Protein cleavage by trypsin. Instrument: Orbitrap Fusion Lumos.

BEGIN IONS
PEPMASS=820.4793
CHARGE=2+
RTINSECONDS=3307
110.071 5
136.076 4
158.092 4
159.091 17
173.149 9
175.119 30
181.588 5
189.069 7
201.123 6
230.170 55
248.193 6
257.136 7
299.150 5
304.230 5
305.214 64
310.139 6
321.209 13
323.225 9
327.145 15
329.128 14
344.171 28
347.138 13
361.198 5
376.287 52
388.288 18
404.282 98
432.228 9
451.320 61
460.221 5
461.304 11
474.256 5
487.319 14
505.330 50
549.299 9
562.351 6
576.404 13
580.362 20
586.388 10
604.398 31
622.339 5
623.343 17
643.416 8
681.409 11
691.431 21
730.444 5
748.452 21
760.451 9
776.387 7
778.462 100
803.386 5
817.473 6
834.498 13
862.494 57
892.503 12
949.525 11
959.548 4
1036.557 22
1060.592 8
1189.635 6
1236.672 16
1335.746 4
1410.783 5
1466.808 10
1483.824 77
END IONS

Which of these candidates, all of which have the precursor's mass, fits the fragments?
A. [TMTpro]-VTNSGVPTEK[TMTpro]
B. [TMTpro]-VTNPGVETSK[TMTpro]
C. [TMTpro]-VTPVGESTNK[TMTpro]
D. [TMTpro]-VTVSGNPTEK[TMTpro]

D: [TMTpro]-VTVSGNPTEK[TMTpro]. A count of matched b and y ions gives 11 for A, 5 for B, 5 for C and 17 for D.

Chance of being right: 0.99
Peaks accounted for:
| m/z | ion |
|---|---|
| 451.32 | y1 +K[TMTpro] |
| 580.36 | y2 +E |
| 681.41 | y3 +T |
| 778.46 | y4 +P |
| 892.50 | y5 +N |
| 949.53 | y6 +G |
| 1036.56 | y7 +S |
| 1236.67 | y9 +TV |
| 404.28 | b1 +[TMTpro]-V |
| 505.33 | b2 +T |
| 604.40 | b3 +V |
| 691.43 | b4 +S |
| 748.45 | b5 +G |
| 862.49 | b6 +N |
| 959.55 | b7 +P |
| 1060.59 | b8 +T |
| 1189.64 | b9 +E |
| 562.35 | y2-H2O |
| 760.45 | y4-H2O |
| 487.32 | b2-H2O |
| 586.39 | b3-H2O |
| 730.44 | b5-H2O |
| 376.29 | a1 |
| 576.40 | a3 |
| 834.50 | a6 |
| 201.12 | TV internal |
| 305.21 | intact tag |